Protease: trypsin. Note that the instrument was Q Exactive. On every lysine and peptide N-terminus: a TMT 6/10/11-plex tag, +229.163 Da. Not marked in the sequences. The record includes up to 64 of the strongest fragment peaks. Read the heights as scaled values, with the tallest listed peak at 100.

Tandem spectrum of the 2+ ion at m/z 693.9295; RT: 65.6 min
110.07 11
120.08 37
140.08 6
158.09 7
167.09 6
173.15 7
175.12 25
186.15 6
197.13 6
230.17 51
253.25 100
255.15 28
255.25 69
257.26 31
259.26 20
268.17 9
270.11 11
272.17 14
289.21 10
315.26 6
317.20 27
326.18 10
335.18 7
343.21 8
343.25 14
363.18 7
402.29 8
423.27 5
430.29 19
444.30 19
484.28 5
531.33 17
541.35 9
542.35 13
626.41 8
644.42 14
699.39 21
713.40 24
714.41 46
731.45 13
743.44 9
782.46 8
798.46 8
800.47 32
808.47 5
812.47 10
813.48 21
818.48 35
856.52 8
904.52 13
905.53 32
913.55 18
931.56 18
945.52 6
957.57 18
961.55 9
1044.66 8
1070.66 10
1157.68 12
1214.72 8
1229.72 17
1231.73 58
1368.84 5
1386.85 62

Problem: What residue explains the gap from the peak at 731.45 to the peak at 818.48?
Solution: The peaks are 87.03 apart, matching serine (S) with residue mass 87.03.

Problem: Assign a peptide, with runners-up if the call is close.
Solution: SITLSSLIAPR
ID confidence: confident, 99%

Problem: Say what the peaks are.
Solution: 158.09 -> y1-NH3, 175.12 -> y1, 230.17 -> intact tag, 255.15 -> y2-NH3, 272.17 -> y2, 289.21 -> a1, 317.20 -> b1, 326.18 -> y3-NH3, 343.21 -> y3, 402.29 -> a2, 430.29 -> b2, 531.33 -> b3, 626.41 -> b4-H2O, 644.42 -> b4, 731.45 -> b5, 743.44 -> y7, 800.47 -> b6-H2O, 818.48 -> b6, 856.52 -> y8, 913.55 -> b7-H2O, 931.56 -> b7, 957.57 -> y9, 1044.66 -> b8, 1070.66 -> y10, 1386.85 -> p

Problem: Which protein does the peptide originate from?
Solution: Ribonuclease (KIW84_051821, A0A9D4WM19, Pisum sativum), residues 43 to 53; the same sequence is also encoded elsewhere (other genes: 2).

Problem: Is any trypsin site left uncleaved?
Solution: Missed sites: 0.

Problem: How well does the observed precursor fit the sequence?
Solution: Expected m/z 693.9295; deviation 0.0 ppm.

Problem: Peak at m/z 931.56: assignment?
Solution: m/z 931.56 is due to b7, that is, the first 7 residues (SITLSSL), charge 1+.